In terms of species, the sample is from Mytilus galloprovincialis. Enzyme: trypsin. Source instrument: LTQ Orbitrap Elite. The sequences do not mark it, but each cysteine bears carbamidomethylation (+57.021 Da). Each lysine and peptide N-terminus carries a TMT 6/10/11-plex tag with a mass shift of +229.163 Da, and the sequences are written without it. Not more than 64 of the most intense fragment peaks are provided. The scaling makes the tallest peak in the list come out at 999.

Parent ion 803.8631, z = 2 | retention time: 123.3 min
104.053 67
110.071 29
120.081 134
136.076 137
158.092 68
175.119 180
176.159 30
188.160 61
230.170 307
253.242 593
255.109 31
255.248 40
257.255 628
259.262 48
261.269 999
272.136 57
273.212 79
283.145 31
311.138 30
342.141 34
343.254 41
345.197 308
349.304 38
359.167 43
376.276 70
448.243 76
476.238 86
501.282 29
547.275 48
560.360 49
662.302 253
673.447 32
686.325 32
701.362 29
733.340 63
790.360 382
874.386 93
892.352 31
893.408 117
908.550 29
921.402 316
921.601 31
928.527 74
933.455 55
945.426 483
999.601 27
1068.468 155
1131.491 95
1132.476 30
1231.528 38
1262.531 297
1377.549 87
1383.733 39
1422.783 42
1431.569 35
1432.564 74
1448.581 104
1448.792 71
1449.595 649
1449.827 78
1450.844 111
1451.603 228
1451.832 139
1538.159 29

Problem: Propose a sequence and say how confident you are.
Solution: DMADAGMFYSNR - very high, 99%

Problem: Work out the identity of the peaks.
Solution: y8+ at 945.426, b6+ at 790.360, b7+ at 921.402, b1+ at 345.197, intact tag at 230.170, y11+ at 1262.531, b4+ at 662.302, y1+ at 175.119, b8+ at 1068.468, immonium Y at 136.076, immonium F at 120.081, a7+ at 893.408, y10+ at 1131.491, y7+ at 874.386, b2+ at 476.238, a2+ at 448.243, y1-NH3+ at 158.092, immonium M at 104.053, b5+ at 733.340, y2-NH3+ at 272.136, b3+ at 547.275, y3-NH3+ at 359.167, b9+ at 1231.528, y5+ at 686.325

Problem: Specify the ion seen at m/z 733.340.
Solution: m/z 733.340 represents b5+, namely the first 5 residues (DMADA), charge 1+.